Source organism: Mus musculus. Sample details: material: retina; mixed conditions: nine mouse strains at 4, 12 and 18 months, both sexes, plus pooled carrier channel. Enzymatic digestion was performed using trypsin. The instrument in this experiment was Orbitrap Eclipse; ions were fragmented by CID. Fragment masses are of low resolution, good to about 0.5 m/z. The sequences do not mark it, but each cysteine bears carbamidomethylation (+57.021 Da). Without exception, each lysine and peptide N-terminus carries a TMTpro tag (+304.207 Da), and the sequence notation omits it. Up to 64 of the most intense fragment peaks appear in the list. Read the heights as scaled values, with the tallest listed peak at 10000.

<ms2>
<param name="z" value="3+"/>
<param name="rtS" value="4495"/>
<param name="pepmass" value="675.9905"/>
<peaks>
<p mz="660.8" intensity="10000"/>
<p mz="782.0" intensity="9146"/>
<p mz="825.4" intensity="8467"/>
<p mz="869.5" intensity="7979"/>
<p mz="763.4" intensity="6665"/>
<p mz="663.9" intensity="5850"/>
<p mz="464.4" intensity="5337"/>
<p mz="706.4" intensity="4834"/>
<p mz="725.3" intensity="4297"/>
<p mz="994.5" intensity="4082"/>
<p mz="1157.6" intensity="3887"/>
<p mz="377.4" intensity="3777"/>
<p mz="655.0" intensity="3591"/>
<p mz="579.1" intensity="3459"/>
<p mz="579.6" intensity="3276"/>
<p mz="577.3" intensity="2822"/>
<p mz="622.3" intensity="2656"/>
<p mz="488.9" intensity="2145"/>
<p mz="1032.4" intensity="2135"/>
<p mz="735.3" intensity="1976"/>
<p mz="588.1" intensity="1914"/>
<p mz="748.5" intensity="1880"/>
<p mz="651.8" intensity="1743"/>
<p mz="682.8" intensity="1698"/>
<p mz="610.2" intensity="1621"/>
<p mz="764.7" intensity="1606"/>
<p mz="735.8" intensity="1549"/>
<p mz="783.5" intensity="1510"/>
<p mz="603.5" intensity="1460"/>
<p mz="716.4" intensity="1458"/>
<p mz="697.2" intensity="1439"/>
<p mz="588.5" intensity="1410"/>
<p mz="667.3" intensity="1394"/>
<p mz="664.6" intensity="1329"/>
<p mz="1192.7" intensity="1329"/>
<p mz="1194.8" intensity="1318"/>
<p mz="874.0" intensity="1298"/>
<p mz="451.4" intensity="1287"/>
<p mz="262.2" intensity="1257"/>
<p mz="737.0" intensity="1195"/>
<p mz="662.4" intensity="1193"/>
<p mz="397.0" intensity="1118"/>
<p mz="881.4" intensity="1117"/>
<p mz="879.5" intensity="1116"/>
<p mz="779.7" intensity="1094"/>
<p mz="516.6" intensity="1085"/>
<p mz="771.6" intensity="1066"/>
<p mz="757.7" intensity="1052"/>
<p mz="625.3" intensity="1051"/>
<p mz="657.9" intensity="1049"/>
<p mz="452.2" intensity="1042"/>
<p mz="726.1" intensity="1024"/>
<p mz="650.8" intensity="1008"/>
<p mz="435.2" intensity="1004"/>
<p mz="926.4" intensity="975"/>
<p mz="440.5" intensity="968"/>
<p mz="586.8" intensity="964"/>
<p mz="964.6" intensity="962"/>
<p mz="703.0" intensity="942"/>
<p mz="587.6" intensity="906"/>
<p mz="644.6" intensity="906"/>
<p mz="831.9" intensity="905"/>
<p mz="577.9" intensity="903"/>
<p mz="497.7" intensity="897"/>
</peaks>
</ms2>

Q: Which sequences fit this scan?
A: STELGSDYYELSDSR - 0.99

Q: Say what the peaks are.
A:
- y2, 262.2
- y3, 377.4
- y4, 464.4
- y5, 577.3
- y6, 706.4
- y7, 869.5
- y7++, 435.2
- y8, 1032.4
- y8++, 516.6
- y12++, 703.0
- b3, 622.3
- b4, 735.3
- b6, 879.5
- b7, 994.5
- b7++, 497.7
- b8, 1157.6
- b8++, 579.1
- b9++, 660.8
- b10++, 725.3
- b11++, 782.0
- b12++, 825.4
- b14++, 926.4
- b7-H2O++, 488.9
- b10-H2O++, 716.4
- b13-H2O++, 874.0